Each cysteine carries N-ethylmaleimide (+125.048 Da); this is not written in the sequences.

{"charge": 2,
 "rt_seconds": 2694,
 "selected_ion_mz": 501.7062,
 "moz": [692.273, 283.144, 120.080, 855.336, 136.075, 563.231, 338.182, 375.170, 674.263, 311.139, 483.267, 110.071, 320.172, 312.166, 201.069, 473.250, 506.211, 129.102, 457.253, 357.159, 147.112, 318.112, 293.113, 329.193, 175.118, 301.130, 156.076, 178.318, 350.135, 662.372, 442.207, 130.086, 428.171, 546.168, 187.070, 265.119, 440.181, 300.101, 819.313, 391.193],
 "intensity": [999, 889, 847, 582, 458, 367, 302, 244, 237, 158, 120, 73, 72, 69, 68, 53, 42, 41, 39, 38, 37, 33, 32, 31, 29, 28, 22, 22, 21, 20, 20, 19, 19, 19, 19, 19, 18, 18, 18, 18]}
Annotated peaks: 147.11 (y1+ +K) | 375.17 (y2+ +C) | 506.21 (y3+ +M) | 563.23 (y4+ +G) | 692.27 (y5+ +E) | 855.34 (y6+ +Y) | 428.17 (y6++) | 311.14 (b2+ +FY) | 440.18 (b3+ +E) | 129.10 (y1-H2O+) | 130.09 (y1-NH3+) | 357.16 (y2-H2O+) | 674.26 (y5-H2O+) | 283.14 (a2+) | 187.07 (EG internal) | 265.12 (YE-CO internal) | 293.11 (YE internal) | 300.10 (EGM-H2O internal) | 318.11 (EGM internal) | 350.14 (YEG internal) | 546.17 (EGMC internal) | 120.08 (imm F) | 136.08 (imm Y)
Call: FYEGMCK
How sure: very strong
Chemical formula: C45H63N9O13S2
Mass error: -0.8 ppm
Share of listed intensity explained: 84%
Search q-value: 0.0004

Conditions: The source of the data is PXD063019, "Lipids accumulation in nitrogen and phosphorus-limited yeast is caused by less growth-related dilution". The study's record names Yarrowia lipolytica and Rhodotorula toruloides. Conditions of this sample: strain: IFO0880; material: cells; method: label-free data-dependent acquisition, Orbitrap Fusion Lumos. Digestion enzyme: trypsin. Fragmented using HCD.